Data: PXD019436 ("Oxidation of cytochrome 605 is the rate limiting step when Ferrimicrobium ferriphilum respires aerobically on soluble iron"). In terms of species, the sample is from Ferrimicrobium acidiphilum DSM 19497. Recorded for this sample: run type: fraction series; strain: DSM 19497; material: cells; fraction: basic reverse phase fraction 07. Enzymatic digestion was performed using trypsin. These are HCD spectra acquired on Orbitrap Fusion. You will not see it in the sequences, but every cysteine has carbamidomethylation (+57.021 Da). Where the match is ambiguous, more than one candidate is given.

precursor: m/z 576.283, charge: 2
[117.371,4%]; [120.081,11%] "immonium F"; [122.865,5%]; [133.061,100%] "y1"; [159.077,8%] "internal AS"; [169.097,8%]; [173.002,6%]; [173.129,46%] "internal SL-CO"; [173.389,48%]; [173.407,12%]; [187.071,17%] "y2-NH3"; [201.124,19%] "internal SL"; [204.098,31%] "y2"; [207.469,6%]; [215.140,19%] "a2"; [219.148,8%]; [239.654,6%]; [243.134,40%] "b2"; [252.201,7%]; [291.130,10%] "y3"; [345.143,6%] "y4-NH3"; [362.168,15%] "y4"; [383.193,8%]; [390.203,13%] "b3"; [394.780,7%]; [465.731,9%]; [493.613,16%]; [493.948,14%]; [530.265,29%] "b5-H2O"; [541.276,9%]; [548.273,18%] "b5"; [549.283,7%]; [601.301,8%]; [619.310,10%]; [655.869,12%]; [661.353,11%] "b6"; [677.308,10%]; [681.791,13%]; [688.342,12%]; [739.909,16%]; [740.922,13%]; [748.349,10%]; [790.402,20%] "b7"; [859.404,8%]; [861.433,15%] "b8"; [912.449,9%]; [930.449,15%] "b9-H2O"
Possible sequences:
* IEFASLEASAN (prob. 0.99)
Modifications: none
Elemental formula: C50H78N12O19
Monoisotopic mass: 1150.5506 Da
Backbone bonds with an ion: 8 of 10
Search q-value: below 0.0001
Source protein: T4-like virus tail tube protein gp19 (FEAC_09130, A0A0D8FVS7)
Residues: 132-142
Precursor neutral mass: 1150.551 Da